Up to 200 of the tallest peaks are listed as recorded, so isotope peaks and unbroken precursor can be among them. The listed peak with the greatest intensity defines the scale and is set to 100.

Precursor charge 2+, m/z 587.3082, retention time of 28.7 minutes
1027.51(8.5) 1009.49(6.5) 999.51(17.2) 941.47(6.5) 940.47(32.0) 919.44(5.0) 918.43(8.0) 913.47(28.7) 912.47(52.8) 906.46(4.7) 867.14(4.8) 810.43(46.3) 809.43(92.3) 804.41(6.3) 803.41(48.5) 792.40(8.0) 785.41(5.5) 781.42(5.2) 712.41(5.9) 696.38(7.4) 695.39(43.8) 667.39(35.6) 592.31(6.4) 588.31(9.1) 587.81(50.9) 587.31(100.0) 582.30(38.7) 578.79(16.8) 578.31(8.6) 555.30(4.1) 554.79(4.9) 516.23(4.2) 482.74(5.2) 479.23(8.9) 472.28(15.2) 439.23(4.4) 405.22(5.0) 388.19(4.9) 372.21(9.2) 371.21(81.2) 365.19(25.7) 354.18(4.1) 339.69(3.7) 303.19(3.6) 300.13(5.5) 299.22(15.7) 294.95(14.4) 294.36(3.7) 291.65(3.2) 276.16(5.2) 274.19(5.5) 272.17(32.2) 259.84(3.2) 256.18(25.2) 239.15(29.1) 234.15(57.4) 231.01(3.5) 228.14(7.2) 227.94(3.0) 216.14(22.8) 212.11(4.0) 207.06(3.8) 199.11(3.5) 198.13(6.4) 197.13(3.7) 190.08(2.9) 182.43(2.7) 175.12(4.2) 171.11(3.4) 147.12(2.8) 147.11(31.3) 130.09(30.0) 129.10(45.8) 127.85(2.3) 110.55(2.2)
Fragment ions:
129.10,y1-H2O
130.09,y1-NH3
147.11,y1
212.11,int. PN
216.14,y2-H2O
228.14,int. NL
234.15,y2
239.15,b2-NH3
256.18,b2
291.65,b5²⁺
339.69,b6-NH3²⁺
354.18,b3-NH3
365.19,y3
371.21,b3
372.21,b3 isotope
405.22,b7²⁺
439.23,int. PNLN
479.23,y4
578.31,parent-H2O²⁺
578.79,parent-NH3²⁺
582.30,b5
587.31,parent²⁺
587.81,parent²⁺ isotope
588.31,parent²⁺ 2nd isotope
592.31,y5
667.39,a6
695.39,b6
785.41,y7-H2O
792.40,b7-NH3
803.41,y7
804.41,y7 isotope
809.43,b7
810.43,b7 isotope
912.47,a8
913.47,a8 isotope
918.43,y8
919.44,y8 isotope
940.47,b8
999.51,a9
1009.49,b9-H2O
1027.51,b9
Proposed sequence: VRDPNLNMSK
Confidence: confident
Alternative assignments: nothing close
Modifications: none
Elemental formula: C48H84N16O16S
Share of listed intensity explained: 84%
Bond coverage: 7 of 9
Protein match: Potassium voltage-gated channel subfamily A member 10 (KCNA10, Q16322)
Position in protein: 250-259
Order not fixed by the main ion series: V1-R2, P4-N5

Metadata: Sample: Homo sapiens. The fragmentation method was HCD.